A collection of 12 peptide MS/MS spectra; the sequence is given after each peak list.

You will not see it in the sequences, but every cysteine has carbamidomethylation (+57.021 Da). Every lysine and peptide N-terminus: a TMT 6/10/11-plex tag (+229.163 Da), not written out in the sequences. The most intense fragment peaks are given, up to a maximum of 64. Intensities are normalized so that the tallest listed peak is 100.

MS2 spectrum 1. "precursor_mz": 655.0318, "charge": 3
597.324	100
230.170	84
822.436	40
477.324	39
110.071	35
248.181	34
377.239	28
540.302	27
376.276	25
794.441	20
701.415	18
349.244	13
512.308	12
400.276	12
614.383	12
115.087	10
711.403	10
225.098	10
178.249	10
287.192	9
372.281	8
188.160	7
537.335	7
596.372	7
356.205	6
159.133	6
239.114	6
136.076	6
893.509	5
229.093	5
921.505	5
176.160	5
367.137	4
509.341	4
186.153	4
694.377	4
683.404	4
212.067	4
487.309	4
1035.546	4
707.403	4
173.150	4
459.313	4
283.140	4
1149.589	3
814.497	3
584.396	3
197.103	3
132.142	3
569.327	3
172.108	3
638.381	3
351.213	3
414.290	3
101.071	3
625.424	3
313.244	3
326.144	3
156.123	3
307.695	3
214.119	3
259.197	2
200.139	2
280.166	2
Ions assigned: 376.276 y1+ +K | 477.324 y2+ +T | 614.383 y3+ +H | 307.695 y3++ | 701.415 y4+ +S | 351.213 y4++ | 814.497 y5+ +I | 377.239 b1+ +F | 540.302 b2+ +Y | 597.324 b3+ +G | 694.377 b4+ +P | 822.436 b5+ +Q | 921.505 b6+ +V | 1035.546 b7+ +N | 1149.589 b8+ +N | 459.313 y2-H2O+ | 596.372 y3-H2O+ | 683.404 y4-H2O+ | 349.244 a1+ | 512.308 a2+ | 569.327 a3+ | 794.441 a5+ | 893.509 a6+ | 197.103 internal SH-CO | 214.119 internal VN | 225.098 internal SH | 229.093 internal NN | 239.114 internal HT | 283.140 internal GPQ | 326.144 internal SHT | 101.071 imm(Q) | 110.071 imm(H) | 136.076 imm(Y) | 230.170 intact tag
Leading candidate: FYGPQVNNISHTK
Confidence in the match: 0.99

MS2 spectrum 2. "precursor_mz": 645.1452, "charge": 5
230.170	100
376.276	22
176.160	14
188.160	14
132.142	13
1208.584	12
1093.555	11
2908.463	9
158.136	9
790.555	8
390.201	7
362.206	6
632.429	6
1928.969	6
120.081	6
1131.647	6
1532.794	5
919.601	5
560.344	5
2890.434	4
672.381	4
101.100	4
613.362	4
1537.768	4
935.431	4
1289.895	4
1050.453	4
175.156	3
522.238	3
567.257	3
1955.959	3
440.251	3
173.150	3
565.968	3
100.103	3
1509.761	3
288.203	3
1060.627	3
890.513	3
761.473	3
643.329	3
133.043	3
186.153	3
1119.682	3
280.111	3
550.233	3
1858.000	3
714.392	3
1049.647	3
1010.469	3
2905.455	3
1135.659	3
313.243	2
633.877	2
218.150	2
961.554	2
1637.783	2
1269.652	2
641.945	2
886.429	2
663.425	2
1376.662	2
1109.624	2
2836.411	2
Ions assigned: 376.276 y1+ +K | 790.555 y3+ +GK | 919.601 y4+ +E | 1119.682 y6+ +AE | 560.344 y6++ | 633.877 y7++ +F | 390.201 b1+ +C | 550.233 b2+ +C | 1093.555 b5+ +KAD | 1208.584 b6+ +D | 1955.959 b10+ | 362.206 a1+ | 522.238 a2+ | 120.081 imm(F) | 133.043 imm(C(cam)) | 230.170 intact tag
Leading candidate: CCKADDKETCFAEEGKK
Confidence in the match: 0.99

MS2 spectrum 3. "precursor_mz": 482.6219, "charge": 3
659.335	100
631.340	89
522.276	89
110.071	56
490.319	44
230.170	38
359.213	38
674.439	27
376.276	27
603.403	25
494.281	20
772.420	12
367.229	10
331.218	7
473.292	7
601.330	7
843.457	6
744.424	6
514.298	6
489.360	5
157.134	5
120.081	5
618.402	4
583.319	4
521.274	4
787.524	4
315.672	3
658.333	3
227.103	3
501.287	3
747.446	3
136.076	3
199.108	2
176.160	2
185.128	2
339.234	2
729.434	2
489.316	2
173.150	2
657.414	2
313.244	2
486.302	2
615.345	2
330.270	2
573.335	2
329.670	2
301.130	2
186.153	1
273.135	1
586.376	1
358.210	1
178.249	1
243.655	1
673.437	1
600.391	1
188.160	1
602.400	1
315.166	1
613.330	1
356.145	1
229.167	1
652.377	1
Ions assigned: 376.276 y1+ +K | 490.319 y2+ +N | 603.403 y3+ +I | 674.439 y4+ +A | 787.524 y5+ +L | 359.213 b1+ +E | 522.276 b2+ +Y | 659.335 b3+ +H | 772.420 b4+ +L | 843.457 b5+ +A | 473.292 y2-NH3+ | 586.376 y3-NH3+ | 657.414 y4-NH3+ | 331.218 a1+ | 494.281 a2+ | 631.340 a3+ | 744.424 a4+ | 157.134 internal LA-CO | 185.128 internal LA | 273.135 internal YH-CO | 301.130 internal YH | 110.071 imm(H) | 136.076 imm(Y) | 230.170 intact tag
Leading candidate: EYHLAINK
Confidence in the match: 0.99

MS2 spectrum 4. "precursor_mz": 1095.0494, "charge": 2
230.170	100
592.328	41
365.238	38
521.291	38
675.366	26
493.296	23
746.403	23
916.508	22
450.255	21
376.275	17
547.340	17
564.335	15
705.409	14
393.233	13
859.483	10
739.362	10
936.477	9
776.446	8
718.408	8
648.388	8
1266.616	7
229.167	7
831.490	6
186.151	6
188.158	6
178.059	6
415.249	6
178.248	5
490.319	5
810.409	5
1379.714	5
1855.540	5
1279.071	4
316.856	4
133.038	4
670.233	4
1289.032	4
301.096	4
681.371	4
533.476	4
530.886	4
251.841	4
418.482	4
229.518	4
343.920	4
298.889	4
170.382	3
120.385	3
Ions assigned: 376.275 y1+ +K | 490.319 y2+ +N | 547.340 y3+ +G | 648.388 y4+ +T | 705.409 y5+ +G | 776.446 y6+ +A | 936.477 y7+ +C | 1266.616 y10+ +GIC | 393.233 b1+ +Y | 450.255 b2+ +G | 521.291 b3+ +A | 592.328 b4+ +A | 739.362 b5+ +M(+15.99) | 810.409 b6+ +A | 675.366 b5-CH4SO+ | 746.403 b6-CH4SO+ | 859.483 b7-CH4SO+ | 916.508 b8-CH4SO+ | 365.238 a1+ | 493.296 a3+ | 564.335 a4+ | 230.170 intact tag
Leading candidate: YGAAM(+15.99)ALGICCAGTGNK
Confidence in the match: 0.99

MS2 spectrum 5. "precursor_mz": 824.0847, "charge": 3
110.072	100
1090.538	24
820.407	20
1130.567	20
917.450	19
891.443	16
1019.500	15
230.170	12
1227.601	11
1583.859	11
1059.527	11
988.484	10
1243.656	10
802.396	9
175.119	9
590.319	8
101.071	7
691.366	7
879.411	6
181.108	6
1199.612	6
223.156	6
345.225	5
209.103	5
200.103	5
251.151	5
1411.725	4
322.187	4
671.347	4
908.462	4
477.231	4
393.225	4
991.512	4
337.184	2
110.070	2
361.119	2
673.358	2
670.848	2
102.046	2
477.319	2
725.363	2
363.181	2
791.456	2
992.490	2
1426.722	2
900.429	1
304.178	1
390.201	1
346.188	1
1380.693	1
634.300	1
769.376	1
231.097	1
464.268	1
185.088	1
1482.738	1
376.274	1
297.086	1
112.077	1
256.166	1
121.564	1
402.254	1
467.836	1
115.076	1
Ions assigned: 175.119 y1+ +R | 345.225 y3+ +AV | 634.300 y5+ +CE | 917.450 y8+ +PSV | 988.484 y9+ +A | 1059.527 y10+ +A | 1130.567 y11+ +A | 1243.656 y12+ +L | 1380.693 y13+ +H | 390.201 b1+ +C | 477.231 b2+ +S | 590.319 b3+ +I | 691.366 b4+ +T | 820.407 b5+ +E | 891.443 b6+ +A | 1019.500 b7+ +Q | 1090.538 b8+ +A | 1227.601 b9+ +H | 670.848 b10++ +L | 1411.725 b11+ +A | 1482.738 b12+ +A | 900.429 y8-NH3+ | 673.358 b4-H2O+ | 802.396 b5-H2O+ | 991.512 a7+ | 1199.612 a9+ | 181.108 internal AH-CO | 200.103 internal AQ | 209.103 internal AH | 223.156 internal HL-CO | 231.097 internal TE | 251.151 internal HL | 256.166 internal LAA | 322.187 internal AHL | 361.119 internal CEA | 393.225 internal AHLA | 101.071 imm(Q) | 110.072 imm(H) | 230.170 intact tag
Leading candidate: CSITEAQAHLAAAPSVCEAVR
Confidence in the match: 0.98

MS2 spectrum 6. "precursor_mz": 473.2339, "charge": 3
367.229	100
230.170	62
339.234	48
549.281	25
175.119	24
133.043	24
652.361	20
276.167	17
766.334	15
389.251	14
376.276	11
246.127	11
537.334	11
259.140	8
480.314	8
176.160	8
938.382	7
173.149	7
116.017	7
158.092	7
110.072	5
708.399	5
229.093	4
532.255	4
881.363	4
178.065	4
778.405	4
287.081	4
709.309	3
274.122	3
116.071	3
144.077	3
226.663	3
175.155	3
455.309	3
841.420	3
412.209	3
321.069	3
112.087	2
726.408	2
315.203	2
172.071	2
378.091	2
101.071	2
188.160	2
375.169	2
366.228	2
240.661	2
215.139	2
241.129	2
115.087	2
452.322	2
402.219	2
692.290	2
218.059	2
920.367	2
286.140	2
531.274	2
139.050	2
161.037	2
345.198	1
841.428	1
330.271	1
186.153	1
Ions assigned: 175.119 y1+ +R | 276.167 y2+ +T | 389.251 y3+ +L | 549.281 y4+ +C | 709.309 y5+ +C | 766.334 y6+ +G | 881.363 y7+ +D | 938.382 y8+ +G | 367.229 b1+ +H | 480.314 b2+ +I | 240.661 b2++ | 537.334 b3+ +G | 652.361 b4+ +D | 158.092 y1-NH3+ | 259.140 y2-NH3+ | 531.274 y4-H2O+ | 532.255 y4-NH3+ | 692.290 y5-NH3+ | 920.367 y8-H2O+ | 339.234 a1+ | 452.322 a2+ | 215.139 internal LT | 218.059 internal GC | 246.127 internal CL-CO | 274.122 internal CL | 286.140 internal IGD | 321.069 internal CC | 375.169 internal CLT | 378.091 internal GCC | 110.072 imm(H) | 112.087 imm(R-NH3) | 133.043 imm(C(cam)) | 230.170 intact tag
Leading candidate: HIGDGCCLTR
Confidence in the match: 0.99

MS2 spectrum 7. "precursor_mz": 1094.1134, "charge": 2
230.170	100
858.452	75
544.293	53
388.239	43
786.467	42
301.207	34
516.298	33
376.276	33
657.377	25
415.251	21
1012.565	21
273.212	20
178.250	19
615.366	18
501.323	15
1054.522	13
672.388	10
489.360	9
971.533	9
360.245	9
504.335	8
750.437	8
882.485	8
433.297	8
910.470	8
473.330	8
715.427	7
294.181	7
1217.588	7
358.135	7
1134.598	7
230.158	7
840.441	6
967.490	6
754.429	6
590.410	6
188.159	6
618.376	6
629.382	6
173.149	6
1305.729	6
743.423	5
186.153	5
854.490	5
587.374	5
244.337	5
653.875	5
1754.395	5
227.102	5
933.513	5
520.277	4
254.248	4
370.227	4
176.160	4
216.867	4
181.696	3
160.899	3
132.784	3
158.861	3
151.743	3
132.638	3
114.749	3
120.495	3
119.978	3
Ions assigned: 376.276 y1+ +K | 433.297 y2+ +G | 504.335 y3+ +A | 618.376 y4+ +N | 786.467 y6+ +PA | 1012.565 y8+ +PE | 1305.729 y11+ +PPV | 301.207 b1+ +A | 415.251 b2+ +N | 544.293 b3+ +E | 657.377 b4+ +L | 754.429 b5+ +P | 882.485 b6+ +Q | 672.388 y5-NH3+ | 273.212 a1+ | 516.298 a3+ | 629.382 a4+ | 854.490 a6+ | 294.181 internal PPV | 520.277 internal PPVPE | 230.170 intact tag
Leading candidate: ANELPQPPVPEPANAGK
Confidence in the match: 0.99

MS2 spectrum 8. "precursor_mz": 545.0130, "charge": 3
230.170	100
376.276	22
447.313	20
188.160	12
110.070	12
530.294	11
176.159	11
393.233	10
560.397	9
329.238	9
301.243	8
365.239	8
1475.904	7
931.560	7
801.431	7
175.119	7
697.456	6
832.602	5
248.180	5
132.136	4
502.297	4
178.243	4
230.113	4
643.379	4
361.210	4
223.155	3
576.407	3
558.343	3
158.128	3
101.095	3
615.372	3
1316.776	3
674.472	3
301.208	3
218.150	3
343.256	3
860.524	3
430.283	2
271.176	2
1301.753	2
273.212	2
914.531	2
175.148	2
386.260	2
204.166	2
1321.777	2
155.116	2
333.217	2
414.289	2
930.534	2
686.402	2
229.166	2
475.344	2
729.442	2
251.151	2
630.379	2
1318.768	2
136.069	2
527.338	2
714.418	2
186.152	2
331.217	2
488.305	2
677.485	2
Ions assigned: 376.276 y1+ +K | 832.602 y3+ +VK | 329.238 b1+ +V | 430.283 b2+ +T | 558.343 b3+ +Q | 686.402 b4+ +Q | 801.431 b5+ +D | 301.243 a1+ | 230.170 intact tag
Leading candidate: VTQQDVKK
Confidence in the match: 0.90

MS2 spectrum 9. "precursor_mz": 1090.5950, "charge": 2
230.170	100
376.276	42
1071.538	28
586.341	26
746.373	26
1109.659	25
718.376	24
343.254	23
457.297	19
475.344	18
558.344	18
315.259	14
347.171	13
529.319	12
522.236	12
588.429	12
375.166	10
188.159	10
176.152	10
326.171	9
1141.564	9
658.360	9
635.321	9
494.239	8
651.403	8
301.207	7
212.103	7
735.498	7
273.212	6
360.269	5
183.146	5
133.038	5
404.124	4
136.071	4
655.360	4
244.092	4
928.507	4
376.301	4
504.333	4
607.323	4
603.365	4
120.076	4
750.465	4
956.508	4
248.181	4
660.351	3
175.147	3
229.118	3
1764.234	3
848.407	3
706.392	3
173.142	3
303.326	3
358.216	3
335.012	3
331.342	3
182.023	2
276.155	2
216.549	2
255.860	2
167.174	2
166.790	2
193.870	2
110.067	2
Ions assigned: 376.276 y1+ +K | 475.344 y2+ +V | 588.429 y3+ +I | 735.498 y4+ +F | 1109.659 y8+ | 343.254 b1+ +L | 457.297 b2+ +N | 586.341 b3+ +E | 746.373 b4+ +C | 956.508 b6+ +PL | 1071.538 b7+ +D | 315.259 a1+ | 558.344 a3+ | 718.376 a4+ | 928.507 a6+ | 212.103 internal PGG | 229.118 internal LD | 244.092 internal NE | 326.171 internal PLD | 375.166 internal PGGY | 404.124 internal NEC | 522.236 internal PGGYF | 635.321 internal PGGYFI | 230.170 intact tag
Leading candidate: LNECPLDPGGYFIVK
Confidence in the match: 0.99

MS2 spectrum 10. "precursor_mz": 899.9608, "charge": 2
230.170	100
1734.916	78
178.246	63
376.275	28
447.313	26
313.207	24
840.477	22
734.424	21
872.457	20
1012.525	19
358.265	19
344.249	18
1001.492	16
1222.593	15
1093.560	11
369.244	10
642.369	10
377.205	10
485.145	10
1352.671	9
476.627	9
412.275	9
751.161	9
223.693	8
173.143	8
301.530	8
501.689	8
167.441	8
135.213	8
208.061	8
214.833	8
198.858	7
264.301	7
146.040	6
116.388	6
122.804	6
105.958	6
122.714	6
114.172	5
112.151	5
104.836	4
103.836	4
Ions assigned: 376.275 y1+ +K | 734.424 y4+ +TQE | 1093.560 y7+ +TEE | 1222.593 y8+ +E | 377.205 b1+ +M(+15.99) | 358.265 y1-H2O+ | 412.275 b2-CH4SO+ | 642.369 b4-CH4SO+ | 872.457 b6-CH4SO+ | 1001.492 b7-CH4SO+ | 230.170 intact tag
Leading candidate: M(+15.99)VTETEETQEK
Confidence in the match: 0.90

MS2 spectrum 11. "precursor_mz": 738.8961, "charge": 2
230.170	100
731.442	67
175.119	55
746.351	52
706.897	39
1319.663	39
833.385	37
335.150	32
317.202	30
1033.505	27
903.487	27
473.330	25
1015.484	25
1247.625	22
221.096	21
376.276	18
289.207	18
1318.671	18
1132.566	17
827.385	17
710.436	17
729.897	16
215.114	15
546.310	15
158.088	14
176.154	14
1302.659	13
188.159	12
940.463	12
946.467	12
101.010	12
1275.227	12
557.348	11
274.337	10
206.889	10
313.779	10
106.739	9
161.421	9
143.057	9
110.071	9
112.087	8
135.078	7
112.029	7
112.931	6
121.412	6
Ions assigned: 175.119 y1+ +R | 731.442 y7+ | 903.487 y9+ +GD | 317.202 b1+ +S | 746.351 b5+ | 833.385 b6+ +S | 946.467 b7+ +I | 1033.505 b8+ +S | 1132.566 b9+ +V | 1302.659 b11+ +IG | 215.114 y2-NH3+ | 1015.484 b8-H2O+ | 289.207 a1+ | 546.310 a3+ | 729.897 p-H2O++ | 112.087 imm(R-NH3) | 230.170 intact tag
Leading candidate: SQEGDSISVIGR
Confidence in the match: 0.99

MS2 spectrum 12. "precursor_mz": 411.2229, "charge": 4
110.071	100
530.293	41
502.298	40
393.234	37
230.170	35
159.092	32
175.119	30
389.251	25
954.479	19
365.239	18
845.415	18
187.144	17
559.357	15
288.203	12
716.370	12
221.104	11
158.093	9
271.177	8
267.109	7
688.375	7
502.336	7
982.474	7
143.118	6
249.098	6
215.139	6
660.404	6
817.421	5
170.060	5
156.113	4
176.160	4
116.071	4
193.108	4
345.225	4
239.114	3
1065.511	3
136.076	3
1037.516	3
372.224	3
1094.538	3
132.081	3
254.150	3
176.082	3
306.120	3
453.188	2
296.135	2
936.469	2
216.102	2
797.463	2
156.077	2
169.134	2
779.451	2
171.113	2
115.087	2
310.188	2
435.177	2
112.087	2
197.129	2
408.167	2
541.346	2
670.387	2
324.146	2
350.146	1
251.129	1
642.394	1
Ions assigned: 175.119 y1+ +R | 288.203 y2+ +L | 389.251 y3+ +T | 502.336 y4+ +L | 559.357 y5+ +G | 660.404 y6+ +T | 797.463 y7+ +H | 393.234 b1+ +Y | 530.293 b2+ +H | 716.370 b3+ +W | 845.415 b4+ +E | 982.474 b5+ +H | 158.093 y1-NH3+ | 271.177 y2-NH3+ | 372.224 y3-NH3+ | 541.346 y5-H2O+ | 642.394 y6-H2O+ | 779.451 y7-H2O+ | 1065.511 b6-H2O+ | 365.239 a1+ | 502.298 a2+ | 688.375 a3+ | 817.421 a4+ | 954.479 a5+ | 143.118 internal GL-CO | 171.113 internal GL | 187.144 internal LT-CO | 197.129 internal LT-H2O | 215.139 internal LT | 221.104 internal HT-H2O | 239.114 internal HT | 249.098 internal EH-H2O | 267.109 internal EH | 296.135 internal HTG | 324.146 internal HW | 435.177 internal HWE-H2O | 453.188 internal HWE | 110.071 imm(H) | 112.087 imm(R-NH3) | 136.076 imm(Y) | 159.092 imm(W) | 230.170 intact tag
Leading candidate: YHWEHTGLTLR
Confidence in the match: 0.99

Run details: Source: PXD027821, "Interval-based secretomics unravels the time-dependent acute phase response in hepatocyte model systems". Organism: Homo sapiens. Secretomes dried, processed by SP3, digested with trypsin/LysC, TMT-labelled, pooled, high-pH reversed-phase fractionated into 8 fractions; nanoLC C18 50 cm, DDA on Q Exactive Plus or Orbitrap Fusion Lumos. The enzyme used for digestion was trypsin.